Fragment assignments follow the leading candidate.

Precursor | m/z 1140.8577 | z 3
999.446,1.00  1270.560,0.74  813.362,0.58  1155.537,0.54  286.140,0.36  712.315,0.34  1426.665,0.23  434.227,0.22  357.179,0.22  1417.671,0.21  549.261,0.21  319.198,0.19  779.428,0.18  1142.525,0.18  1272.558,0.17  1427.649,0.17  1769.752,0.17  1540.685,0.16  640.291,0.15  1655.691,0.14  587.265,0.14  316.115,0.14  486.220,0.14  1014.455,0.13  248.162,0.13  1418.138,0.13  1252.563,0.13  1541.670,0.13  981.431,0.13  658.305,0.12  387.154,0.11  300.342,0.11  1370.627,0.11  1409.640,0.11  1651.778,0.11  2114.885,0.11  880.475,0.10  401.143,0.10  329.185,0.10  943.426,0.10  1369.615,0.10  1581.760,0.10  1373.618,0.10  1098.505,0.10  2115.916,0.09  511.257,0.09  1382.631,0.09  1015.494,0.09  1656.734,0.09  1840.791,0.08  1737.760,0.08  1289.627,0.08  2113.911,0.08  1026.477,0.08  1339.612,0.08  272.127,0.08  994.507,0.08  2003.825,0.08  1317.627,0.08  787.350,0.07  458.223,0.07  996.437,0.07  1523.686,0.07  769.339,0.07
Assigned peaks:
248.162 → y(2) +TK
319.198 → y(3) +A
434.227 → y(4) +D
549.261 → y(5) +D
712.315 → y(6) +Y
813.362 → y(7) +T
999.446 → y(8) +W
1098.505 → y(9) +V
1155.537 → y(10) +G
1270.560 → y(11) +D
1369.615 → y(12) +V
1426.665 → y(13) +G
1540.685 → y(14) +N
1655.691 → y(15) +D
1769.752 → y(16) +N
1840.791 → y(17) +A
2003.825 → y(18) +Y
1317.627 → y(23) 2+
286.140 → b(3) +AVD
357.179 → b(4) +A
486.220 → b(5) +E
587.265 → b(6) +T
658.305 → b(7) +A
787.350 → b(8) +E
943.426 → b(9) +K[+27.9949]
1014.455 → b(10) +A
1289.627 → b(12) +FK
1417.671 → b(13) +Q
1651.778 → b(15) +YA
1026.477 → b(19) 2+
981.431 → y(8)-H2O
1252.563 → y(11)-H2O
1409.640 → y(13)-NH3
1523.686 → y(14)-NH3
2113.911 → y(19)-H2O
2114.885 → y(19)-NH3
1373.618 → y(24)-NH3 2+
640.291 → b(7)-H2O
769.339 → b(8)-H2O
1427.649 → b(26)-H2O 2+
458.223 → a(5)
272.127 → internal GVD
316.115 → internal DAE
401.143 → internal NDNG
1370.627 → y(12) isotope
Possible peptides:
* AVDAETAEK[+27.9949]AFKQYANDNGVDGVWTYDDATK, 60%
* AVDAETAEKAFK[+27.9949]QYANDNGVDGVWTYDDATK, 30%
Organism: Streptococcus sp.; Precursor neutral mass: 3419.551 Da

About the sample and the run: The sample originates from Plasmodium falciparum 3D7. Recorded for this sample: strain: 3D7. The peptides result from digestion with trypsin. Fragmentation by HCD; spectra measured on Q Exactive HF-X.